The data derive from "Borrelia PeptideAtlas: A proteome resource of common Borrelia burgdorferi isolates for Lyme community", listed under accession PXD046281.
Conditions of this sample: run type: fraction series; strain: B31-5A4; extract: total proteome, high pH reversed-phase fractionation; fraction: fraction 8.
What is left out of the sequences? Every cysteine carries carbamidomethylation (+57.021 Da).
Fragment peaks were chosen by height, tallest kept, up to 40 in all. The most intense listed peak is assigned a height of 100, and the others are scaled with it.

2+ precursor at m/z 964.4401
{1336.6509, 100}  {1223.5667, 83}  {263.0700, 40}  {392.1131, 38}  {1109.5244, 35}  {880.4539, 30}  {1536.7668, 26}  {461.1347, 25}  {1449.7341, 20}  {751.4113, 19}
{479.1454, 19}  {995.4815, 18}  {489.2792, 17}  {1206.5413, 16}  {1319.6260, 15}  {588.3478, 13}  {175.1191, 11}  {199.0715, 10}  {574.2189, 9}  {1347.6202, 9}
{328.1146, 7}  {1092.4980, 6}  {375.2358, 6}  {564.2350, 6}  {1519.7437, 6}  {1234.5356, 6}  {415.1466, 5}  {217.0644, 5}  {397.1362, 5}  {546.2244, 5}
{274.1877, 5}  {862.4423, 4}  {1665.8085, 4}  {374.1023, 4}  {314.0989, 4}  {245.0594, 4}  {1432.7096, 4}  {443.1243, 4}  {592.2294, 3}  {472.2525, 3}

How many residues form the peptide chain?
A total of 16 residues.

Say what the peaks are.
- y1, 175.1191
- y2, 274.1877
- y3, 375.2358
- y4, 489.2792
- y5, 588.3478
- y6, 751.4113
- y7, 880.4539
- y8, 995.4815
- y9, 1109.5244
- y10, 1223.5667
- y11, 1336.6509
- y12, 1449.7341
- y13, 1536.7668
- y14, 1665.8085
- b2, 263.0700
- b3, 392.1131
- b4, 479.1454
- b5, 592.2294
- y4-NH3, 472.2525
- y7-H2O, 862.4423
- y9-NH3, 1092.4980
- y10-NH3, 1206.5413
- y11-NH3, 1319.6260
- y12-NH3, 1432.7096
- y13-NH3, 1519.7437
- b2-CH4SO, 199.0715
- b2-H2O, 245.0594
- b3-CH4SO, 328.1146
- b3-H2O, 374.1023
- b4-CH4SO, 415.1466
- b4-H2O, 461.1347
- b5-H2O, 574.2189
- a5, 564.2350

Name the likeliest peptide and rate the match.
M[+15.9949]DESILNNDEYVNTVR [firm, 99%]